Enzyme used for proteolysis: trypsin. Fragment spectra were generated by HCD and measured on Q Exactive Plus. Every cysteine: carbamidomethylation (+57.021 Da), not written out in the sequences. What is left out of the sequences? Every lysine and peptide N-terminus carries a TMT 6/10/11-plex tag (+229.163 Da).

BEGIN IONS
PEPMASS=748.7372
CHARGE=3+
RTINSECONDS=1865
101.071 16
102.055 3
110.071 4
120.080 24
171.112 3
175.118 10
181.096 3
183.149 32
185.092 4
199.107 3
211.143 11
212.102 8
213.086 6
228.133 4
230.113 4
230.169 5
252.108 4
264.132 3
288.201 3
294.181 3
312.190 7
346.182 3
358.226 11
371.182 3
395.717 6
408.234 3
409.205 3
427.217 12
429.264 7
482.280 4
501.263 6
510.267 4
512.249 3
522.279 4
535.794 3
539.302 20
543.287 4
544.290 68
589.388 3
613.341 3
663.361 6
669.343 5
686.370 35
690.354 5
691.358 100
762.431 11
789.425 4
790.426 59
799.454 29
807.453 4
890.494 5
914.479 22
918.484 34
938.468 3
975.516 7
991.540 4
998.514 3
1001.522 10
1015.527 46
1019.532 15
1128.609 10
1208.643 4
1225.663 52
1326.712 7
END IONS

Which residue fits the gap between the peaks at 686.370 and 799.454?
That is a gap of 113.084, so it matches leucine or isoleucine (L/I) (residue mass 113.084).

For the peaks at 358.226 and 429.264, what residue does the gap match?
It works out to 71.038, which fits alanine (A) (residue mass 71.037).

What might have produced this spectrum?
QADFVQTPITDIFGGHIR (very high)

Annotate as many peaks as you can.
175.118 = y1, 288.201 = y2, 482.280 = y4, 539.302 = y5, 686.370 = y6, 799.454 = y7, 914.479 = y8, 1015.527 = y9, 1128.609 = y10, 1225.663 = y11, 613.341 = y11(2+), 1326.712 = y12, 358.226 = b1, 429.264 = b2, 544.290 = b3, 691.358 = b4, 790.426 = b5, 918.484 = b6, 1019.532 = b7, 408.234 = y3-NH3, 522.279 = y5-NH3, 669.343 = y6-NH3, 1208.643 = y11-NH3, 1001.522 = b7-H2O, 663.361 = a4, 762.431 = a5, 890.494 = a6, 991.540 = a7, 171.112 = TP-CO internal, 181.096 = TP-H2O internal, 183.149 = PI-CO internal, 199.107 = TP internal, 211.143 = PI internal, 212.102 = QT-H2O internal, 228.133 = VQ internal, 230.113 = QT internal, 252.108 = GGH internal, 294.181 = TPI-H2O internal, 312.190 = TPI internal, 427.217 = PITD internal, 101.071 = imm Q, 110.071 = imm H, 120.080 = imm F, 230.169 = intact tag

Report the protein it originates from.
Ubiquitin carboxyl-terminal hydrolase 10 (USP10, Q5ZJN4), residues 581 to 598.

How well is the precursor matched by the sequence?
The calculated value is m/z 748.7373, and the resulting error is -0.2 ppm.

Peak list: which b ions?
b1, b2, b3, b4, b5, b6 and b7.